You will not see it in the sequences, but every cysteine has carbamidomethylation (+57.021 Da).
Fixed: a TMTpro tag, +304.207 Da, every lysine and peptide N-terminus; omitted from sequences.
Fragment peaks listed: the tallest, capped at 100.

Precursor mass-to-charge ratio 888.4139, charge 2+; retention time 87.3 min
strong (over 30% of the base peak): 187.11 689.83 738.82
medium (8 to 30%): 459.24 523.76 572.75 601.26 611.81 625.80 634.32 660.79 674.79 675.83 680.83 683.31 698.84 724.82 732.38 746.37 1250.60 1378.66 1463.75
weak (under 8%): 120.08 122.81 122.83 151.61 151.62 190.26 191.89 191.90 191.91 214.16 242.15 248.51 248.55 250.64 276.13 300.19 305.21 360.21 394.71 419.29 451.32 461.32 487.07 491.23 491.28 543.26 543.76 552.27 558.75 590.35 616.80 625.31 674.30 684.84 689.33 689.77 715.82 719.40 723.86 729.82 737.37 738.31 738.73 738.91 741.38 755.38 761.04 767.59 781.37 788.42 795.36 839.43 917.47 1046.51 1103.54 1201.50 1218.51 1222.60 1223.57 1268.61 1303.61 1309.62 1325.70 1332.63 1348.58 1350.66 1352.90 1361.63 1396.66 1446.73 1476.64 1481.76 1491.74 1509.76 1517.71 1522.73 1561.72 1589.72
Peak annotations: y2 +PA at 187.11 | y3 +I at 300.19 | b1 +R at 461.32 | b2 +E at 590.35 | b3 +E at 719.40 | b6²⁺ +S[+79.9663]EE at 572.75 | b7 +G at 1201.50 | b7²⁺ at 601.26 | b8 +F at 1348.58 | b8²⁺ at 674.79 | b9 +Q at 1476.64 | b9²⁺ at 738.82 | b10 +I at 1589.72 | b10²⁺ at 795.36 | b4-H3PO4 at 788.42 | b5-H3PO4 at 917.47 | b6-H3PO4 at 1046.51 | b6-H3PO4²⁺ at 523.76 | b7-H3PO4²⁺ at 552.27 | b8-H3PO4 at 1250.60 | b8-H3PO4²⁺ at 625.80 | b9-H3PO4 at 1378.66 | b9-H3PO4²⁺ at 689.83 | b9-H2O²⁺ at 729.82 | b10-H3PO4 at 1491.74 | b10-H3PO4²⁺ at 746.37 | a10 at 1561.72 | prec-H3PO4²⁺ at 839.43 | QI-CO internal at 214.16 | QI internal at 242.15 | FQ internal at 276.13 | imm(F) at 120.08 | tag ion at 305.21
First choice: REES[+79.9663]EEGFQIPA 99%
Chemical formula: C67[13C]7H116N17[15N]2O29P; Precursor mass error: +1.9 ppm; Share of listed intensity explained: 57%; Bonds covered: 8 of 11; Organism: Mus musculus; Peptide ends: one end was not made by the enzyme; Order taken from the database: S4-E6, P11-A12

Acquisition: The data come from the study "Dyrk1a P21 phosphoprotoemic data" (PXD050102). The sample comes from Mus musculus. Digestion: trypsin. MS instrument: Orbitrap Fusion | fragmentation: HCD.